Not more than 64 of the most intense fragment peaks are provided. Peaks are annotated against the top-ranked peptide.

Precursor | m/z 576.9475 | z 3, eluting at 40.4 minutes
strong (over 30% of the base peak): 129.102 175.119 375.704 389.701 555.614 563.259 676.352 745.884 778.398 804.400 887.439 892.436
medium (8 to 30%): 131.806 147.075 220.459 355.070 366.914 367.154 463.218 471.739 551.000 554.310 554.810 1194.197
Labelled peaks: y1+ at 175.119; y4+ at 563.259; y6+ at 804.400; b8+ at 778.398; b8++ at 389.701; b9++ at 463.218; y7-CH4SO+ at 887.439; a2+ at 147.075; precursor-CH4SO+++ at 555.614
Best match: SSGVRGPHM[Oxidation]QLMQER, 0.90
Modified residues: oxidation on M9
Precursor error: +0.6 ppm
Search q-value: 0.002
Measured neutral mass: 1727.821 Da
Residues the ladder does not order: S1-H8, Q10-L11, M12-E14

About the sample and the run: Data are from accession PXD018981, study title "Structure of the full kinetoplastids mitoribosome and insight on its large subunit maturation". The study's record names Leishmania tarentolae and Trypanosoma cruzi cruzi. Peptides were generated by digestion with trypsin. Mass spectrometer used: Q Exactive.